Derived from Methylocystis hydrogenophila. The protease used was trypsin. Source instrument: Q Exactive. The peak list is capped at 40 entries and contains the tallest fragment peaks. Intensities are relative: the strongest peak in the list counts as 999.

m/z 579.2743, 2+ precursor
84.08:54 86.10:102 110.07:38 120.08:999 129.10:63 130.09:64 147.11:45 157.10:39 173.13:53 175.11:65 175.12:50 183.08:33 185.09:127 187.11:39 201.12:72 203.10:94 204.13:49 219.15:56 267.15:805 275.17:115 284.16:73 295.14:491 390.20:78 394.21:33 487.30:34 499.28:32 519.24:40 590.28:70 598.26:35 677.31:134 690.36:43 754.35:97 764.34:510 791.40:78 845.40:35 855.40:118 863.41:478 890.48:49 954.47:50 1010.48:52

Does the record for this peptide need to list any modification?
Negative.

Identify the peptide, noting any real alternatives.
FFVSSAEDAGK (0.99)

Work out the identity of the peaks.
147.11 -> y1 | 204.13 -> y2 | 275.17 -> y3 | 390.20 -> y4 | 519.24 -> y5 | 590.28 -> y6 | 677.31 -> y7 | 764.34 -> y8 | 863.41 -> y9 | 1010.48 -> y10 | 295.14 -> b2 | 394.21 -> b3 | 129.10 -> y1-H2O | 130.09 -> y1-NH3 | 187.11 -> y2-NH3 | 845.40 -> y9-H2O | 267.15 -> a2 | 84.08 -> imm(K-NH3) | 120.08 -> imm(F)

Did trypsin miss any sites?
Zero.

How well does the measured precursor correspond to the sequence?
The mass error is -5.2 ppm, as the calculated m/z is 579.2773.